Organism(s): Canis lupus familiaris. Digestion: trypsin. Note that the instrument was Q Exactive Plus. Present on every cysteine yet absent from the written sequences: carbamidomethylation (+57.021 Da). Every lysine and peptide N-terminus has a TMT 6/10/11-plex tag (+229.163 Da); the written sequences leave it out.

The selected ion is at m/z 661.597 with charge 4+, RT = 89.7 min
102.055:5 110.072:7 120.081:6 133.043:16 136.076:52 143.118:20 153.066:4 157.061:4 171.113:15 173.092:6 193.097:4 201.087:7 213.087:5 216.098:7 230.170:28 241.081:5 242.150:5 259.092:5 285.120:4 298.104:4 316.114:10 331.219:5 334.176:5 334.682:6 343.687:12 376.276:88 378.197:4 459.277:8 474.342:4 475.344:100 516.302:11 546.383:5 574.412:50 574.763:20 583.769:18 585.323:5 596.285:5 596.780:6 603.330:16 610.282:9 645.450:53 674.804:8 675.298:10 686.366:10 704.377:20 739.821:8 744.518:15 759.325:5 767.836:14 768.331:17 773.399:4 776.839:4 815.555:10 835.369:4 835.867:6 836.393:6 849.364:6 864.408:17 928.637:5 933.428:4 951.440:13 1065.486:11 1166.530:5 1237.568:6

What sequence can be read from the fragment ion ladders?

Precursor m/z 661.597 at 4+ works out to 2642.359 Da neutral mass.

Beginning at water plus a proton (19.018), read the y ions from the C-terminus:
y1 376.276: +357.258 = K(+229.16)
y2 475.344: +99.068 = V
y3 574.412: +99.068 = V
y4 645.450: +71.038 = A
y5 744.518: +99.068 = V
y6 815.555: +71.037 = A
y7 928.637: +113.082 = L/I
From the last y ion to the intact peptide (MH+): 1714.73 = a gap that this step does not resolve

b ions in order from the N-terminus, measured from a proton (1.007):
b1 331.219: +330.212 = T with the terminal +229.16
b2 459.277: +128.058 = Q
b3 516.302: +57.025 = G
b4 603.330: +87.028 = S
b5 704.377: +101.047 = T
b6 864.408: +160.031 = C(+57.02)
b7 951.440: +87.032 = S
b8 1065.486: +114.046 = N
b9 1166.530: +101.044 = T
b10 1237.568: +71.038 = A

Across the two ladders, b 1237.568 to the complement of y 928.637: 478.17 = a gap that this step does not resolve

Sequence with mass gaps: TQGSTCSNTA(478.17 Da)LAVAVVK. Any L could be I.

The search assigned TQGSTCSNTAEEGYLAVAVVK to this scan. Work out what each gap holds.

- EEGY: calculated 478.170, observed 478.17
The peptide's calculated mass is 2642.363 Da.

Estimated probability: 99%
Annotation: 376.276 (y1), 475.344 (y2), 574.412 (y3), 645.450 (y4), 744.518 (y5), 815.555 (y6), 928.637 (y7), 331.219 (b1), 459.277 (b2), 516.302 (b3), 603.330 (b4), 704.377 (b5), 864.408 (b6), 951.440 (b7), 1065.486 (b8), 1166.530 (b9), 1237.568 (b10), 585.323 (b4-H2O), 686.366 (b5-H2O), 933.428 (b7-H2O), 143.118 (internal AV-CO), 171.113 (internal AV), 173.092 (internal TA), 201.087 (internal AE), 216.098 (internal NT), 241.081 (internal EE-H2O), 242.150 (internal AVA), 259.092 (internal EE), 298.104 (internal EEG-H2O), 316.114 (internal EEG), 334.176 (internal GYL), 102.055 (E immonium), 133.043 (C(cam) immonium), 136.076 (Y immonium), 230.170 (cleaved tag)